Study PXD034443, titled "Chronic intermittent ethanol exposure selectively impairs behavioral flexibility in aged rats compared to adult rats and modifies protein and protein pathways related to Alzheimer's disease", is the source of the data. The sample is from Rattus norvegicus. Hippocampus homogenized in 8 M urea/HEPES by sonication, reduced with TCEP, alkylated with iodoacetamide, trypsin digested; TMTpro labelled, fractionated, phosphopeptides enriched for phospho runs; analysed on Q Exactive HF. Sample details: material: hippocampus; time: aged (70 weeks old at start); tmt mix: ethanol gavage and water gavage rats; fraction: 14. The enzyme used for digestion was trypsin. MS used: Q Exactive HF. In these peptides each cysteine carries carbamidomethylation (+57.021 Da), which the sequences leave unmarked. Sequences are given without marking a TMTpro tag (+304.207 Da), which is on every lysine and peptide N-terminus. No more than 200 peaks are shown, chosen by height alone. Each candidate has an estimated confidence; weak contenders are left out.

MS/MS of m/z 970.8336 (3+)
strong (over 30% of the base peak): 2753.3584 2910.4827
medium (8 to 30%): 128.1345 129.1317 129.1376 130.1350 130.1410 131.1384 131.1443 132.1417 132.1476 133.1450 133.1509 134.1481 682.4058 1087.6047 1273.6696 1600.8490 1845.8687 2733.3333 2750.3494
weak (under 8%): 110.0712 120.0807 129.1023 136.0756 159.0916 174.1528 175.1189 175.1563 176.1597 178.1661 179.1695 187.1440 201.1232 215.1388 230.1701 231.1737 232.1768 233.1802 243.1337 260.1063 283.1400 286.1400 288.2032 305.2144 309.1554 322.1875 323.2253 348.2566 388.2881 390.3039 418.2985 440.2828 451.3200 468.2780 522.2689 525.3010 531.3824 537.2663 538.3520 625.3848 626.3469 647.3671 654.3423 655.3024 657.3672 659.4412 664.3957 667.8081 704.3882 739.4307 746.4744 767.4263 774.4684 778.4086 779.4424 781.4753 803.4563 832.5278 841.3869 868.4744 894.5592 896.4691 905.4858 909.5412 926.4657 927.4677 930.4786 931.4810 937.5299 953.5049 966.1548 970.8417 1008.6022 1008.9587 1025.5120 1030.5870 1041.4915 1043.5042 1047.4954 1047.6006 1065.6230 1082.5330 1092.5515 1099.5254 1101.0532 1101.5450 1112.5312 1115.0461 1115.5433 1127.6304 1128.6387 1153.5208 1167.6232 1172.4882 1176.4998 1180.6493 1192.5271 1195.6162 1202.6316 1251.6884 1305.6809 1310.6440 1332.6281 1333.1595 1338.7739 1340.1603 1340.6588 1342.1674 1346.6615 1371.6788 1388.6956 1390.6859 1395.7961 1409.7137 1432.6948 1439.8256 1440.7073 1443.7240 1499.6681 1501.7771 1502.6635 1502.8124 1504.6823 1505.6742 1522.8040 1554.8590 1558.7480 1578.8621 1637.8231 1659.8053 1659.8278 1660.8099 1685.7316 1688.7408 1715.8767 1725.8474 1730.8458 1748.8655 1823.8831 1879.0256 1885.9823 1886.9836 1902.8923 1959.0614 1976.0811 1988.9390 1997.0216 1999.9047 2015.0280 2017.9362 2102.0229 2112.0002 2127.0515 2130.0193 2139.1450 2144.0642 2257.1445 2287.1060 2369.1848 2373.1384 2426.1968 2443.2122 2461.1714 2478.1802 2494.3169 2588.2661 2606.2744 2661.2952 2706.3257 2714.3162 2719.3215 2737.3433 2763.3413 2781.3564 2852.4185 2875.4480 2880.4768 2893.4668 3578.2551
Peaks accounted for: 128.1345 reporter; 129.1317 reporter; 129.1376 reporter; 130.1350 reporter; 130.1410 reporter; 131.1384 reporter; 131.1443 reporter; 132.1417 reporter; 132.1476 reporter; 133.1450 reporter; 133.1509 reporter; 134.1481 reporter; 136.0756 Y immonium; 286.1400 internal GID; 305.2144 tag ion; 440.2828 a1; 451.3200 y1; 468.2780 b1; 525.3010 b2; 538.3520 y2; 625.3848 y3; 626.3469 y10^2; 654.3423 b3; 664.3957 y4-H2O; 682.4058 y4; 739.4307 a4; 767.4263 b4; 781.4753 y5; 868.4744 a5; 894.5592 y6; 896.4691 b5; 1008.6022 y7; 1025.5120 b6; 1065.6230 y8; 1082.5330 b7; 1167.6232 a8; 1180.6493 y9; 1195.6162 b8; 1251.6884 y10; 1310.6440 b9; 1371.6788 y11-NH3; 1388.6956 y11; 1409.7137 b10; 1501.7771 y12; 1522.8040 b11; 1600.8490 y13; 1659.8053 b12; 1660.8099 b12 iso1; 1715.8767 y14; 1730.8458 b13; 1845.8687 b14; 1885.9823 y16; 1886.9836 y16 iso1; 1902.8923 b15; 1997.0216 y17-H2O; 1999.9047 b16-NH3; 2015.0280 y17; 2102.0229 a17; 2112.0002 b17-H2O; 2127.0515 y18-NH3; 2130.0193 b17; 2144.0642 y18; 2257.1445 y19; 2369.1848 y20-NH3; 2373.1384 b20; 2426.1968 y21-NH3; 2443.2122 y21; 2910.4827 precursor
First choice: YGELEEGIDVLDADGNLVGSSK with a sodium ion in place of a proton (+21.982 Da) (unlocalised) (confidence 90%)
Organism: Rattus norvegicus | Observed mass: 2909.479 Da